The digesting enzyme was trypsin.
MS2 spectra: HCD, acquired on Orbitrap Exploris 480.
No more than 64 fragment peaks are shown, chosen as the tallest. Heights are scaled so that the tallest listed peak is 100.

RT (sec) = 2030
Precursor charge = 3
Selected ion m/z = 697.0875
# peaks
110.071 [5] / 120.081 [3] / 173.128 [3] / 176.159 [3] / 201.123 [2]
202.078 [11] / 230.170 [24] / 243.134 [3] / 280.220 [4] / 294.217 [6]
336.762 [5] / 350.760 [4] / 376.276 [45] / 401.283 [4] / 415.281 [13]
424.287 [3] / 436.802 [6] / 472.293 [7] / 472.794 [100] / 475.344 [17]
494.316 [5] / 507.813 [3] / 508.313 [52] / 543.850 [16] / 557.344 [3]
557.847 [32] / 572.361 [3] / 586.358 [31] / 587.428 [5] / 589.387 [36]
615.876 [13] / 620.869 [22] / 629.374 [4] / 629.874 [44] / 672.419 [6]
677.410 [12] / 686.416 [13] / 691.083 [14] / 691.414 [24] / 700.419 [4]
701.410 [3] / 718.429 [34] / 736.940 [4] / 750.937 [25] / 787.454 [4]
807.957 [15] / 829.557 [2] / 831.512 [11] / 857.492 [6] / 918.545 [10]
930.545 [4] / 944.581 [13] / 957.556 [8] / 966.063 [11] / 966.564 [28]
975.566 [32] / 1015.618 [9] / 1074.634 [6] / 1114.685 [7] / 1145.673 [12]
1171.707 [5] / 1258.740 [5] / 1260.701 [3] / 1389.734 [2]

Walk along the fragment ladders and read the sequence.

The neutral mass of the precursor (m/z 697.0875, 3+) is 2088.241 Da.

The y series goes from the C-terminus, and its starting value is water plus a proton (19.018):
y1 376.276: +357.258 = K(+229.16)
y2 475.344: +99.068 = V
y3 589.387: +114.043 = N
y4 718.429: +129.042 = E
y5 831.512: +113.083 = L/I
y6 918.545: +87.033 = S
y7 975.566: +57.021 = G
y8 1074.634: +99.068 = V
y9 1145.673: +71.039 = A
y10 1260.701: +115.028 = D
y11 1389.734: +129.033 = E
How far from the last y ion to MH+? 699.51 = a mass that would fit K(+229.16) + L/I, after taking off the terminal +229.16

From a start of one proton (1.007), the b ions read from the N-terminal end:
b1 587.428: +586.421 = K(+229.16) with the terminal +229.16
b3 829.557: +242.129 = a mass that would fit E + L/I
b4 944.581: +115.024 = D
b5 1015.618: +71.037 = A
b6 1114.685: +99.067 = V
b7 1171.707: +57.022 = G
b8 1258.740: +87.033 = S

From b 587.428, y 1389.734 and the neutral mass: 113.09 = L/I

The matched peptide reads (tmt)-K(tmt)IEDAVGSLENVK(tmt) and has a calculated mass of 2088.240 Da. These steps cannot tell L from I.

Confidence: 0.99
Peak labels:
| m/z | ion |
|---|---|
| 472.794 | b4++ |
| 508.313 | b5++ |
| 376.276 | y1 |
| 629.874 | b8++ |
| 589.387 | y3 |
| 718.429 | y4 |
| 557.847 | b6++ |
| 975.566 | y7 |
| 586.358 | b7++ |
| 750.937 | b10++ |
| 230.170 | cleaved tag |
| 691.414 | prec-NH3+++ |
| 620.869 | b8-H2O++ |
| 475.344 | y2 |
| 807.957 | b11++ |
| 691.083 | prec-H2O+++ |
| 686.416 | b9++ |
| 944.581 | b4 |
| 415.281 | b3++ |
| 1145.673 | y9 |
| 677.410 | b9-H2O++ |
| 831.512 | y5 |
| 918.545 | y6 |
| 1015.618 | b5 |
| 957.556 | y7-H2O |
| 1114.685 | b6 |
| 294.217 | b1++ |
| 857.492 | b12++ |
| 1074.634 | y8 |
| 1171.707 | b7 |
| 1258.740 | b8 |
| 587.428 | b1 |
| 350.760 | b2++ |
| 700.419 | y4-H2O |
| 173.128 | internal-SL-CO |
| 1260.701 | y10 |
| 243.134 | internal-IE |
| 572.361 | y3-NH3 |
| 1389.734 | y11 |
| 201.123 | internal-SL |
| 829.557 | b3 |